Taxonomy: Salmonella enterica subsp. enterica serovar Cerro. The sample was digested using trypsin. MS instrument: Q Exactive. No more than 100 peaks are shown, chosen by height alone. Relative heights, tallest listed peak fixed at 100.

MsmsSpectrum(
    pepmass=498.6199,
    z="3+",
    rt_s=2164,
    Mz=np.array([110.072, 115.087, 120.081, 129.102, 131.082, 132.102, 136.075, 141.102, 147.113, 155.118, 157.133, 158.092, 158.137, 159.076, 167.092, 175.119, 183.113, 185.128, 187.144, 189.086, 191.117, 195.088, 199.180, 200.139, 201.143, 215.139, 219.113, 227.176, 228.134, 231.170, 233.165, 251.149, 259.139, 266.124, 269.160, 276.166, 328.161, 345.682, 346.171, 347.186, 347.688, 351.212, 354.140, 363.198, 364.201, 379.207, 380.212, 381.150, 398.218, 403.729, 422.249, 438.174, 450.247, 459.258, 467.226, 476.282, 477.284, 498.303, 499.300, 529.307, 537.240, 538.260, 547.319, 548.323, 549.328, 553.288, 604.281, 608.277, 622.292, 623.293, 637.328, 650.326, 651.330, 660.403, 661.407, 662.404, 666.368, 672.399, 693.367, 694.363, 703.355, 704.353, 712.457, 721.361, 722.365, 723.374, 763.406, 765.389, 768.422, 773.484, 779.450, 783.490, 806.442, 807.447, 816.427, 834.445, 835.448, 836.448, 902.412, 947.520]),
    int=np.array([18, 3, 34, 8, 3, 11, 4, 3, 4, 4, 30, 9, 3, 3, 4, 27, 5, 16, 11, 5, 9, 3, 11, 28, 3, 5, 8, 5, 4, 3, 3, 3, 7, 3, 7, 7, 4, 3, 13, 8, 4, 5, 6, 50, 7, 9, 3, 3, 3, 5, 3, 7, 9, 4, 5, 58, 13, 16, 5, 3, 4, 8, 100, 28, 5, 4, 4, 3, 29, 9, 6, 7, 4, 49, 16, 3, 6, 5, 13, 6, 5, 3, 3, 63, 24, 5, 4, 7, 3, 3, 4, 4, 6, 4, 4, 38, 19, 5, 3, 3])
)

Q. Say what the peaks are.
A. y1 = 175.119, y2 = 276.166, y3 = 363.198, y4 = 476.282, y5 = 547.319, y6 = 660.403, y7 = 773.484, b2 = 185.128, b4 = 379.207, b5 = 450.247, b7 = 622.292, b8 = 721.361, b9 = 834.445, y1-NH3 = 158.092, y2-NH3 = 259.139, y3-NH3 = 346.171, y4-NH3 = 459.258, y5-H2O = 529.307, b7-H2O = 604.281, b8-H2O = 703.355, a2 = 157.133, a4 = 351.212, a5 = 422.249, a8 = 693.367, internal GH-CO = 167.092, internal ST = 189.086, internal GH = 195.088, internal LL-CO = 199.180, internal LL = 227.176, internal GHA = 266.124, internal HAGD = 381.150, imm H = 110.072, a2 isotope = 158.137, y3 isotope = 364.201, b4 isotope = 380.212, y4 isotope = 477.284, y5 isotope = 548.323, y5 2nd isotope = 549.328, b7 isotope = 623.293, y6 isotope = 661.407, y6 2nd isotope = 662.404, b8-H2O isotope = 704.353, b8 isotope = 722.365, b8 2nd isotope = 723.374, b9 isotope = 835.448, b9 2nd isotope = 836.448

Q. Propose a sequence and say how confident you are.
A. ALGHAGDVLLAISTR
Confidence: 99%

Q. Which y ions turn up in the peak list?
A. y1, y2, y3, y4, y5, y6 and y7.

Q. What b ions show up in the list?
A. b2, b4, b5, b7, b8 and b9.